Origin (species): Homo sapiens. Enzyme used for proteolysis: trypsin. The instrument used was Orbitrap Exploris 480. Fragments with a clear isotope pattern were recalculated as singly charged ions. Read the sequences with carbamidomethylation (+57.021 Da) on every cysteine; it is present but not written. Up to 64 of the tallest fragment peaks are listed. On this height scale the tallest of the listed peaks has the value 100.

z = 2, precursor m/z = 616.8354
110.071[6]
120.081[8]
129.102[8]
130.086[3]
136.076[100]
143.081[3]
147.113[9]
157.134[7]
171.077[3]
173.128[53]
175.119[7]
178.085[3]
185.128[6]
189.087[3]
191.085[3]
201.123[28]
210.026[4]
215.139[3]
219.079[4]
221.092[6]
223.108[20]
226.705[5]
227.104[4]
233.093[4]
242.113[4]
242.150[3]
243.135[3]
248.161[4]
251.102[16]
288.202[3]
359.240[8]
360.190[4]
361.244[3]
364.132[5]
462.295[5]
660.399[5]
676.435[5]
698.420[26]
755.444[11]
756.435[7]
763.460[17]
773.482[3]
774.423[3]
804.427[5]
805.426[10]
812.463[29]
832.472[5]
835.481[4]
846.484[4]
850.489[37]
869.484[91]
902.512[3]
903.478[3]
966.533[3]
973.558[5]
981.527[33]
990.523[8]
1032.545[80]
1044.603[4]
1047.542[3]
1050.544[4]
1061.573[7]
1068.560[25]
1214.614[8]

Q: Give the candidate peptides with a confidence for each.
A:
#1 SLYGGGPEIAIR: secure, 99%

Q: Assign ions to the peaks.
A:
m/z 175.119: y1
m/z 288.202: y2
m/z 359.240: y3
m/z 698.420: y6
m/z 755.444: y7
m/z 812.463: y8
m/z 869.484: y9
m/z 1032.545: y10
m/z 201.123: b2
m/z 173.128: a2
m/z 157.134: internal IA-CO
m/z 185.128: internal IA
m/z 215.139: internal EI-CO
m/z 221.092: internal YG
m/z 227.104: internal PE
m/z 243.135: internal EI
m/z 136.076: Y immonium

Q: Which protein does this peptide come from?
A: Ubiquitin carboxyl-terminal hydrolase 20 (USP20, Q9Y2K6), residues 878 to 889.